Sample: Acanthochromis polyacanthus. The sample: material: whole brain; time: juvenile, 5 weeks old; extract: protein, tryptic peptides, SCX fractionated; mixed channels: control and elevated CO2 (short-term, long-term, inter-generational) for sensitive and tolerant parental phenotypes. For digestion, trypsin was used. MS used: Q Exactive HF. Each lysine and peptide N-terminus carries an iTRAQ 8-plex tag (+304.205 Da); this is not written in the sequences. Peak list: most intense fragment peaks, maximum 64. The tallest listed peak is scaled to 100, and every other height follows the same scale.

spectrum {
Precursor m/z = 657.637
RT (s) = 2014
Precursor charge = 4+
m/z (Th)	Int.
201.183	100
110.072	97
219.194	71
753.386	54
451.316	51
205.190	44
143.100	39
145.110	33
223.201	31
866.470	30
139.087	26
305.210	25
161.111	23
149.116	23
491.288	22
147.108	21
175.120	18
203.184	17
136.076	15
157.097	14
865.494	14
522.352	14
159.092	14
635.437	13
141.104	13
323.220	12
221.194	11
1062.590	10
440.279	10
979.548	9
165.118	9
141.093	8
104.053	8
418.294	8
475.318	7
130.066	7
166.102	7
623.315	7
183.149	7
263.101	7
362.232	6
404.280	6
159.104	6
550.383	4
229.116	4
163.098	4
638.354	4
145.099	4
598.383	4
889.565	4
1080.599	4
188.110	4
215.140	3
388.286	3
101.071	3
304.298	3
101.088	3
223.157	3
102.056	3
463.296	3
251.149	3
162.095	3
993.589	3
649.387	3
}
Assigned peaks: 451.316 y1 +K, 522.352 y2 +A, 635.437 y3 +L, 865.494 y5 +DD, 491.288 b1 +W, 638.354 b2 +F, 753.386 b3 +D, 866.470 b4 +L, 979.548 b5 +L, 1080.599 b6 +T, 1062.590 b6-H2O, 463.296 a1, 110.072 imm(H), 159.092 imm(W), 305.210 cleaved tag
Best hit: WFDLLTLHKDDLAK, confident, 99%
Formula: C102[13C]21H195N28[15N]3O31
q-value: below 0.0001
Organism: Acanthochromis polyacanthus
Order not shown by the fragments: L7-K9